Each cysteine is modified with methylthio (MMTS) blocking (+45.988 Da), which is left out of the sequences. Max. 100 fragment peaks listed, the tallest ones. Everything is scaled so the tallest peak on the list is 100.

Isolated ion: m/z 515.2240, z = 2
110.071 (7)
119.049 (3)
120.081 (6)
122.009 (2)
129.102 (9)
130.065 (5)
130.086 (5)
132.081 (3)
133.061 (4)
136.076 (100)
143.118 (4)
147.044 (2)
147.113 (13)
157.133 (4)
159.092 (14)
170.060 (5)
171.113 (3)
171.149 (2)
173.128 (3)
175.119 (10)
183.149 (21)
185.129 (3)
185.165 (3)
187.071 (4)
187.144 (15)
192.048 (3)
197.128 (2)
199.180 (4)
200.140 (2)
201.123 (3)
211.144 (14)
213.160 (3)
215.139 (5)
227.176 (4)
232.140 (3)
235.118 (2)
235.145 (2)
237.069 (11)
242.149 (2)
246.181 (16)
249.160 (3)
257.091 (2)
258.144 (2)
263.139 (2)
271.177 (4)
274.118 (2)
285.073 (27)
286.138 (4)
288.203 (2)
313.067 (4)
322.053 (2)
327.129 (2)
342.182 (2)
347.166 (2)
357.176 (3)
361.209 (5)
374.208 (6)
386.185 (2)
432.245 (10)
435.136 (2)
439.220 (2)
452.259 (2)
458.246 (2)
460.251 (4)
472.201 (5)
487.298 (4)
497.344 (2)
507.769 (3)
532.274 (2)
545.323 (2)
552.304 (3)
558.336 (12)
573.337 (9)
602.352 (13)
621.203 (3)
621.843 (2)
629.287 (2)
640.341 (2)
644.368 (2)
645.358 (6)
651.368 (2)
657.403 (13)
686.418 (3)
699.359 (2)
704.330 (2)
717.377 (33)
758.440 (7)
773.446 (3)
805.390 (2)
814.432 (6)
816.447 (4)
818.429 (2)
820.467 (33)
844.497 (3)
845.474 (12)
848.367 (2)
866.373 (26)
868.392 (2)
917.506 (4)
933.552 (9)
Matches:
#1 YCDGIADVK, probability 99%
Precursor error: +2.7 ppm; Matched intensity: 41%; Cleavages seen: 7 of 8; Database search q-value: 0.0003; Taxon: Rattus norvegicus; Residues whose order the peaks leave open: G4-I5
Fragment annotation: 129.102 [y1-H2O]; 130.086 [y1-NH3]; 136.076 [imm(Y)]; 147.113 [y1]; 242.149 [int(GIA)]; 246.181 [y2]; 285.073 [a2]; 286.138 [int(DGI)]; 313.067 [b2]; 322.053 [int(CDG)]; 357.176 [int(DGIA)]; 361.209 [y3]; 432.245 [y4]; 435.136 [int(CDGI)]; 602.352 [y6]; 717.377 [y7]; 848.367 [y8-H2O]; 866.373 [y8]

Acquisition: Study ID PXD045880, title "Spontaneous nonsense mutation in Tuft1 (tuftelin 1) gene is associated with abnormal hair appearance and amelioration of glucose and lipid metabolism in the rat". The material is from Rattus norvegicus. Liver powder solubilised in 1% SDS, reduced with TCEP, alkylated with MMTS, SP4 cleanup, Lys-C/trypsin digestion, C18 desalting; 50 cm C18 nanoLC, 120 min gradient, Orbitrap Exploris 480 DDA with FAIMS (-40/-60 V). Enzyme used for proteolysis: trypsin. The measurements used Orbitrap Exploris 480 as the mass spectrometer and HCD for fragmentation.